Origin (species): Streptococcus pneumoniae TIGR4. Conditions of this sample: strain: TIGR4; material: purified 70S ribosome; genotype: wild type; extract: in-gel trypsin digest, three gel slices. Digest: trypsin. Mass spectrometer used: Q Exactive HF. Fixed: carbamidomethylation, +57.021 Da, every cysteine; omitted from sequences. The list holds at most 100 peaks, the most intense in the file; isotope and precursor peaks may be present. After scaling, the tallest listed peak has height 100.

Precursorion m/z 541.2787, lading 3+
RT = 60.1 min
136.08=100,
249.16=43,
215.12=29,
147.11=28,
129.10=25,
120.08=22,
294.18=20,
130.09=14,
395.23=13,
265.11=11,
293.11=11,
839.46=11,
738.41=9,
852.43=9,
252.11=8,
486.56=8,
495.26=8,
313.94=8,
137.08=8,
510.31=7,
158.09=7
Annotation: 120.08 Imm-F, 129.10 y1-H2O, 130.09 y1-NH3, 136.08 Imm-Y, 137.08 Imm-Y+i, 147.11 y1, 249.16 a2, 252.11 int(NH), 294.18 y2, 395.23 y3, 495.26 y8²⁺, 738.41 y6, 852.43 y7
Rank 1: LYEINHNTELTFK (0.99)
PTMs: none | Precursor error: -0.3 ppm | Intensity explained: 77% | Protein match: Ribonuclease J (rnj, A0A0H2UN05) | Measured neutral mass: 1620.814 Da | Stretches of unproven order: L1-N5, T8-L10